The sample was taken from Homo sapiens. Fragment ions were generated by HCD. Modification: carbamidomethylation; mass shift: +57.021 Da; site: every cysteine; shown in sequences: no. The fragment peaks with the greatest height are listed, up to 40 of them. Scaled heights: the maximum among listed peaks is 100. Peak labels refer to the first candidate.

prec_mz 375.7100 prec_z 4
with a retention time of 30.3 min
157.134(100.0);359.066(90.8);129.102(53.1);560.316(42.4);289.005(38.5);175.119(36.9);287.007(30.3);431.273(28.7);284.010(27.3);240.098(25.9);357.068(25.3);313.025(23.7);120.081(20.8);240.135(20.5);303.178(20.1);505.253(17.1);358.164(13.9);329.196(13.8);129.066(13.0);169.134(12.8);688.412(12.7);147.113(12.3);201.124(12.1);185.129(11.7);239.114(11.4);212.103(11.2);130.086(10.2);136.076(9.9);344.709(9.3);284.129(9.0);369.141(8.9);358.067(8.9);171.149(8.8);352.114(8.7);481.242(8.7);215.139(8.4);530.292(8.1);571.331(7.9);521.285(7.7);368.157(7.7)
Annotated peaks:
157.134 → a2
175.119 → y1
185.129 → b2
303.178 → y2
344.709 → y5^2
431.273 → y3
521.285 → y8-H2O^2
530.292 → y8^2
560.316 → y4
688.412 → y5
Sequence: AIQQELEKEKQR
Match confidence: 0.99
Could also be: n/a
PTMs: none
Chemical formula: C63H110N20O22
Theoretical neutral mass: 1498.8104 Da
Explained intensity: 33%
Protein match: STAM-binding protein (STAMBP, O95630)
Position in protein: 137-148
Protein's organism: Homo sapiens